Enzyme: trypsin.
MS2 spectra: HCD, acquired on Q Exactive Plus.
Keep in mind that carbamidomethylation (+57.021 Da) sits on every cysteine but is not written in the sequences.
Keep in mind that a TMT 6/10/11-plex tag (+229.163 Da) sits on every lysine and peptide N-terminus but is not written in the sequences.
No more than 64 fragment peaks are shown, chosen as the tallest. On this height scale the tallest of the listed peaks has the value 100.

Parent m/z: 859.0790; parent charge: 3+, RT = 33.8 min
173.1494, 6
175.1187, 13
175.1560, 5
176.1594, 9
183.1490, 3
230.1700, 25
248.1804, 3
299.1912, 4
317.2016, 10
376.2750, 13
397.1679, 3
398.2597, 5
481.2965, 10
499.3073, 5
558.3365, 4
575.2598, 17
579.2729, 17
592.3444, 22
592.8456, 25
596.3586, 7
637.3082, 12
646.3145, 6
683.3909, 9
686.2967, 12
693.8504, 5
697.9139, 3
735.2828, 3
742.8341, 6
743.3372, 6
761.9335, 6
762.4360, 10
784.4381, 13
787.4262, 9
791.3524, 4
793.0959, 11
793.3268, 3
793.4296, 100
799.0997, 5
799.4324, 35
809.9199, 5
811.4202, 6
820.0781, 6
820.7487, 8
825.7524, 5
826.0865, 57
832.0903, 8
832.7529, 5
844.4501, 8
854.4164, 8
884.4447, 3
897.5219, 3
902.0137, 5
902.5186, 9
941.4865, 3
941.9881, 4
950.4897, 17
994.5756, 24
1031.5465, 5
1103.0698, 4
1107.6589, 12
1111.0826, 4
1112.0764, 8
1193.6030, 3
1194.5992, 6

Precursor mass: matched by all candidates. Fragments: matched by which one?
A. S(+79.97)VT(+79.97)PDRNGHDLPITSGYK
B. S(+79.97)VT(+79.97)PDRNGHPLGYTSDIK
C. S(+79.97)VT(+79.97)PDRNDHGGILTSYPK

A

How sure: 90%
Annotation: y1 = 376.2750, y3 = 596.3586, y4 = 683.3909, y5 = 784.4381, y6 = 897.5219, y7 = 994.5756, y8 = 1107.6589, b1 = 397.1679, y15-17^2 = 941.4865, b2-98 = 398.2597, b3-98 = 579.2729, intact tag = 230.1700, y15-17^2 13C = 941.9881